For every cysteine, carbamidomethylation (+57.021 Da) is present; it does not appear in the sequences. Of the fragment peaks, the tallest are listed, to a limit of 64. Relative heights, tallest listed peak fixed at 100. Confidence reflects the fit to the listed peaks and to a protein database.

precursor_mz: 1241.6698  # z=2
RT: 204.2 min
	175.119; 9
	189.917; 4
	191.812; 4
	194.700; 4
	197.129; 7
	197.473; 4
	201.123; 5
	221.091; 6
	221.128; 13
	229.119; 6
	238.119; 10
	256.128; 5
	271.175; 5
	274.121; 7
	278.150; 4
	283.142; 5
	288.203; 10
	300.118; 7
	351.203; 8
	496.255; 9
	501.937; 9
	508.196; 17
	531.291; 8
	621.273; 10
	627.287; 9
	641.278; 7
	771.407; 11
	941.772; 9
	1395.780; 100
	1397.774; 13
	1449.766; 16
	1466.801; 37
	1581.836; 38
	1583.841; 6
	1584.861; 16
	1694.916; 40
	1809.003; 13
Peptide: TFGNPASIIDAPLVEIAEINEIR
Match confidence: 0.90
Runners-up: nothing close
Mass error: +5.5 ppm | Share of listed intensity explained: 63% | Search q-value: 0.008
Assignments: 175.119: y1 | 201.123: internal-SI | 221.128: a2 | 229.119: internal-ID | 238.119: internal-PAS-H2O | 256.128: internal-PAS | 271.175: y2-NH3 | 278.150: a3 | 288.203: y2 | 531.291: y4 | 1395.780: y12 | 1449.766: y13-NH3 | 1466.801: y13 | 1581.836: y14 | 1694.916: y15

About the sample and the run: Sample species: Schistosoma mansoni. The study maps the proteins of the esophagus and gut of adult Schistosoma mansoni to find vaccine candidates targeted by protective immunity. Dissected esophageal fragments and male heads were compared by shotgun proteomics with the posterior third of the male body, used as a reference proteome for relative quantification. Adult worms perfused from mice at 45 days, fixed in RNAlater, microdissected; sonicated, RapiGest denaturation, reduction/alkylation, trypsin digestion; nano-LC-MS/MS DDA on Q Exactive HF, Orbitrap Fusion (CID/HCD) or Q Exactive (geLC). Conditions of this sample: material: male posterior third (back end); time: adult, 45 days after mouse infection; sex: male. The digestion used trypsin.